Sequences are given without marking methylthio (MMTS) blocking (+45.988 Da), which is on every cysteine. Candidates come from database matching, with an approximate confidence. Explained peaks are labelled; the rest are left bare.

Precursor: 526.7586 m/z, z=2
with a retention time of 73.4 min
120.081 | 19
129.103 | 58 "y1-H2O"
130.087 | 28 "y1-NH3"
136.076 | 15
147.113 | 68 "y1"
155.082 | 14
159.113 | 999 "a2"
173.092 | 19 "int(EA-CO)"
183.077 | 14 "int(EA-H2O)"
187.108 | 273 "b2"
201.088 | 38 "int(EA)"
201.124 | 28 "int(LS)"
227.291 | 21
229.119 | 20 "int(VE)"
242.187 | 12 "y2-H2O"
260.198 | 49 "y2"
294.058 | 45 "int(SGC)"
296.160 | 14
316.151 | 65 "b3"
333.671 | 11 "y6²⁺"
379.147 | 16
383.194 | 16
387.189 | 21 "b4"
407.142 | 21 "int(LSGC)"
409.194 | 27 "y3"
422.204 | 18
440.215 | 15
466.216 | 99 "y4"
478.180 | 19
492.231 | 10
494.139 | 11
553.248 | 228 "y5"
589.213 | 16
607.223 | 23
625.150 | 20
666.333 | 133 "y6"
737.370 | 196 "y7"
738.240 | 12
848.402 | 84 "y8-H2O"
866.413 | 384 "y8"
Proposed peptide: SVEALSGCLK [near certain]
Modified residues: only the fixed ones
Chemical formula: C43H77N11O15S2
Precursor error: -1.5 ppm
Bond coverage: 8 of 9
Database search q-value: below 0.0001
Observed mass: 1051.503 Da
Residues the ladder does not order: S1-V2

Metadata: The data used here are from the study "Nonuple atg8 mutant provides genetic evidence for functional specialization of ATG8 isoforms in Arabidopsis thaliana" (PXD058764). Material from Arabidopsis thaliana was analysed. Proteins were cut into peptides with trypsin. Instrument used: Orbitrap Exploris 480. Fragmentation used: HCD.